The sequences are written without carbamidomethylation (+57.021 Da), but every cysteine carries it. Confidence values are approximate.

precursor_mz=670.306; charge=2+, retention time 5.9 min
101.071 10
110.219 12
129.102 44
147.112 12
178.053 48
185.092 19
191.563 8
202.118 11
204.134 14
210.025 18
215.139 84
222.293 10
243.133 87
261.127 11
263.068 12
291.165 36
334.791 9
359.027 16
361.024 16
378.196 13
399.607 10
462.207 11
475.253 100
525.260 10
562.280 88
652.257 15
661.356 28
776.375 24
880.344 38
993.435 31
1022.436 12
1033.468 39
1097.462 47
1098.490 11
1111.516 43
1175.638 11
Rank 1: LESSM(ox)DVSPSSGK
Chance of being right: 99%
Runners-up: none close
Calculated monoisotopic mass: 1338.5973 Da
Backbone bonds with an ion: 9 of 12
Precursor neutral mass: 1338.597 Da
Identified fragments: 147.112 [y1]; 204.134 [y2]; 291.165 [y3]; 378.196 [y4]; 475.253 [y5]; 562.280 [y6]; 776.375 [y8]; 462.207 [y9²⁺]; 1097.462 [y11]; 243.133 [b2]; 129.102 [y1-H2O]; 1033.468 [y11-CH4SO]; 215.139 [a2]; 185.092 [internal SP]; 263.068 [internal M(ox)D]

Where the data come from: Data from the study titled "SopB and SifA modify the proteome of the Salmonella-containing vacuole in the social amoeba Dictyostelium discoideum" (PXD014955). Species listed for the study: Dictyostelium discoideum and Salmonella enterica subsp. enterica serovar Typhimurium str. 14028S. The proteins were cleaved with trypsin. Note that the data were acquired on Q Exactive with HCD fragmentation.